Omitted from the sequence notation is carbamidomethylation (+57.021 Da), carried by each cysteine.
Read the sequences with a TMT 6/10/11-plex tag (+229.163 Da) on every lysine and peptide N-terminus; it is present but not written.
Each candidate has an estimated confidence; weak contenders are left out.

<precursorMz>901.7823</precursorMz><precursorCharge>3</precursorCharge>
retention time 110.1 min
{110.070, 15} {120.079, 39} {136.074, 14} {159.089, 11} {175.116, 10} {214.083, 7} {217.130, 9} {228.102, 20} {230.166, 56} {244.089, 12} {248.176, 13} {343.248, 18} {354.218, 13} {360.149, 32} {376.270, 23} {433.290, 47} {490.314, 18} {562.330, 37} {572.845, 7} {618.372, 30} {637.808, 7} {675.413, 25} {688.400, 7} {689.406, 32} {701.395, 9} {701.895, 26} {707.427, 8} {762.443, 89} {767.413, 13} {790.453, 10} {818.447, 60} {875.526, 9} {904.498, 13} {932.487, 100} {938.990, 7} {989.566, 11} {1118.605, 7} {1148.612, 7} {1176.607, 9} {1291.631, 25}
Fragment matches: y1+ +K 376.270 | y2+ +G 433.290 | y3+ +E 562.330 | y4+ +L 675.413 | y5+ +S 762.443 | y6+ +I 875.526 | y7+ +N 989.566 | y8+ +E 1118.605 | b1+ +I 343.248 | b2+ +F 490.314 | b3+ +Q 618.372 | b4+ +A 689.406 | b5+ +E 818.447 | b6+ +N 932.487 | b8+ +PF 1176.607 | b9+ +D 1291.631 | a5+ 790.453 | a6+ 904.498 | a8+ 1148.612 | int. EN 244.089 | int. PFD 360.149 | Imm-F 120.079 | whole tag 230.166
Candidates, best first: {"IFQAENPFDFM(ox)ENISLEGK": "very strong"}
Modified residues: oxidation on M11 | Molecular formula: C117[13C]8H189N25[15N]2O37S | Error: -15.4 ppm | From protein: Ribonucleoside-diphosphate reductase subunit M2 B (Rrm2b, Q6PEE3) | Location: 302-320 | Residues the ladder does not order: P7-F8, F10-M11

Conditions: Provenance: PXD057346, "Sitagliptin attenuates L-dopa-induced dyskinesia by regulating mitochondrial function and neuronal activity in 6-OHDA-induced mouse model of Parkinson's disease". The sample derives from Mus musculus. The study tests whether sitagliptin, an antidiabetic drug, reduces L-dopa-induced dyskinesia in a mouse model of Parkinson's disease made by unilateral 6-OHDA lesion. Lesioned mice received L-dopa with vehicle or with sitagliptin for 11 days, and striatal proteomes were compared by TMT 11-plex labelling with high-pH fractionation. Experimental condition: run type: fraction series; material: striatum; mixed conditions: vehicle + L-dopa and sitagliptin + L-dopa; fraction: fraction 03. Proteolysis: trypsin. Acquired on Orbitrap Exploris 240 with HCD.